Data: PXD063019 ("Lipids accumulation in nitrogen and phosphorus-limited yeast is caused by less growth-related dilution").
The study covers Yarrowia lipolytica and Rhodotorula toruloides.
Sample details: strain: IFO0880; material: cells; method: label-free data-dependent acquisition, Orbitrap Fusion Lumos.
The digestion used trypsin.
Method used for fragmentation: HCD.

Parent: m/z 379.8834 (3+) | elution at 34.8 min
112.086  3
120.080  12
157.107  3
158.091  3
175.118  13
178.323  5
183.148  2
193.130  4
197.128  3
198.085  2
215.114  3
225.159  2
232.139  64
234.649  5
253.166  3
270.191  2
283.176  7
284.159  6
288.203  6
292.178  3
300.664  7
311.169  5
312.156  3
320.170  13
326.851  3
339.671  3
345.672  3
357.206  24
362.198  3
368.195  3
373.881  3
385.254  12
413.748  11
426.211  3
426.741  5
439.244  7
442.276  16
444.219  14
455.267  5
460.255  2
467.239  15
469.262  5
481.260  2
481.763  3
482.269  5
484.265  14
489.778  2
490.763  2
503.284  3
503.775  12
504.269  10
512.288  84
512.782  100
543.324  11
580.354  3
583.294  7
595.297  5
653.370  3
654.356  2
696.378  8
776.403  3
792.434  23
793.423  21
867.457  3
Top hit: IN[-17.0265]TLIRPDGR, probability 70%
Ions assigned: y1 (175.118), y2 (232.139), y4 (444.219), y5++ (300.664), y6++ (357.206), y7++ (413.748), y9++ (512.782), b3 (312.156), b9++ (482.269), y1-H2O (157.107), y1-NH3 (158.091), y2-NH3 (215.114), y4-H2O (426.211), y5-NH3 (583.294), y6-NH3 (696.378), y8-H2O++ (455.267), y9-H2O++ (503.775), y9-NH3++ (504.269), a3 (284.159), parent-H2O+++ (373.881), IR internal (270.191), Imm-R-NH3 (112.086)